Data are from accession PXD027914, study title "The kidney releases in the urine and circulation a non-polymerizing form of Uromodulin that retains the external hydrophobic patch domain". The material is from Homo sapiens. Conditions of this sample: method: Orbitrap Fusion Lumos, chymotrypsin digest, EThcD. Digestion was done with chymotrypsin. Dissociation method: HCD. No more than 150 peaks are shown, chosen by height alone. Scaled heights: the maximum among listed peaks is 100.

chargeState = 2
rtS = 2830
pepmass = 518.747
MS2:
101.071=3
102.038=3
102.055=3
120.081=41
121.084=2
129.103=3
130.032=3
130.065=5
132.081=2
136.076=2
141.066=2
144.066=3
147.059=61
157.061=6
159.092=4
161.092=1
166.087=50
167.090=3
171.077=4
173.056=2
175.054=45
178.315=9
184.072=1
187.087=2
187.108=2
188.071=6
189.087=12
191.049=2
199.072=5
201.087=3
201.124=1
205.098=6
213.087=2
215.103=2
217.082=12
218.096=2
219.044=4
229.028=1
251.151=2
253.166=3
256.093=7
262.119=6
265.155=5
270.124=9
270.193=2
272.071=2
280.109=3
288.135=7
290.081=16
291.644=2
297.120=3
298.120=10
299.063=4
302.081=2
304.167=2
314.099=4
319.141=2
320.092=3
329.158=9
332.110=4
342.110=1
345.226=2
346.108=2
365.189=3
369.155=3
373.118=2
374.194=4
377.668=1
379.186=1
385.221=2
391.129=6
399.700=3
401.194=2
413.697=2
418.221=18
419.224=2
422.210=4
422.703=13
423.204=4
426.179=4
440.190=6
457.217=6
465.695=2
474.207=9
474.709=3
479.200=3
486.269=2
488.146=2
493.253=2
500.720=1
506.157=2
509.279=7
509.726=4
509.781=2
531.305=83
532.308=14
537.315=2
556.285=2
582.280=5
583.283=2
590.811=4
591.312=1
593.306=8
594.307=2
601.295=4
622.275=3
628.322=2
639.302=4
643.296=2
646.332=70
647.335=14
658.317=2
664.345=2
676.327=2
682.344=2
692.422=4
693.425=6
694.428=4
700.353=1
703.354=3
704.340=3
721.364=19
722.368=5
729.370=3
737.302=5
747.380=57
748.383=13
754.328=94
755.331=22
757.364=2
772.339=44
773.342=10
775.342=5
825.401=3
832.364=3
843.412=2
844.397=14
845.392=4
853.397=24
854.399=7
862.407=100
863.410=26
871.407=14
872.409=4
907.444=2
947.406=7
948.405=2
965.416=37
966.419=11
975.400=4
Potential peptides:
1. EWQRGDVF, very high, 99%
PTMs: none | Elemental formula: C47H65N13O14 | Calculated monoisotopic mass: 1035.4774 Da | Explained intensity: 31% | Backbone bonds with an ion: 6 of 7 | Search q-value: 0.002 | Termini: one end was not made by the enzyme | Order not fixed by the main ion series: R4-G5
Fragment assignments:
mz,ion
166.087,y1
265.155,y2
593.306,y5
721.364,y6
907.444,y7
329.158,b5++
772.339,b6
871.407,b7
703.354,y6-H2O
704.340,y6-NH3
298.120,b2-H2O
426.179,b3-H2O
582.280,b4-H2O
291.644,b4-H2O++
639.302,b5-H2O
754.328,b6-H2O
377.668,b6-H2O++
853.397,b7-H2O
102.055,a1
288.135,a2
843.412,a7
457.217,internal QRGD
101.071,immonium Q
120.081,immonium F
159.092,immonium W
121.084,immonium F iso1
167.090,y1 iso1
583.283,b4-H2O iso1
594.307,y5 iso1
722.368,y6 iso1
755.331,b6-H2O iso1
773.342,b6 iso1
854.399,b7-H2O iso1
872.409,b7 iso1